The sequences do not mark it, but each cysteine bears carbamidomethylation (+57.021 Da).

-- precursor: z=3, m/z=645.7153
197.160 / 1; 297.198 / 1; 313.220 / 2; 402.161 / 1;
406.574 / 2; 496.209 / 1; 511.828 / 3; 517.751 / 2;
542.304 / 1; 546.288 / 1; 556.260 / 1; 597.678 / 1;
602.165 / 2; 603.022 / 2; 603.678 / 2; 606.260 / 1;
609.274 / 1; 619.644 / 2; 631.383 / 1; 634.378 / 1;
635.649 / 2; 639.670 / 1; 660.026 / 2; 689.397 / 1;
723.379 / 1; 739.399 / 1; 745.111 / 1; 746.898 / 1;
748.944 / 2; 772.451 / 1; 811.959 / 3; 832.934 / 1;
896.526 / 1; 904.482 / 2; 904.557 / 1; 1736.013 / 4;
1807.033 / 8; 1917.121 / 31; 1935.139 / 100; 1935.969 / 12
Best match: KALQTELEGLLRPKPNK (prob. 0.90)
Modified residues: none | Elemental formula: C86H151N25O25 | Calculated mass: 1934.1313 Da | Precursor error: -3.7 ppm | Intensity explained: 57% | Bonds covered: 5 of 16 | Taxon: Flavobacterium johnsoniae | Stretches of unproven order: Q4-E8, G9-L10, L11-K17
Fragment ions:
ion	m/z
precursor	1935.14
y16	1807.03
y15	1736.01
y9(2+)	511.83
y14(2+)	811.96
b3	313.22
b10(2+)	542.30

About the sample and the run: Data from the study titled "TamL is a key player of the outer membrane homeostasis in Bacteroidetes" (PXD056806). The sample comes from Flavobacterium johnsoniae. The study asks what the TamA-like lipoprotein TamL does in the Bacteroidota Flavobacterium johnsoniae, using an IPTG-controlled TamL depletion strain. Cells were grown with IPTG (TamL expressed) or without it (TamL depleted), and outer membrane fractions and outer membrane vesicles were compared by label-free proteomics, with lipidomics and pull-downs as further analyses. Experimental condition: medium: CYE medium. The peptides result from digestion with trypsin. What were the spectra measured on? timsTOF Pro.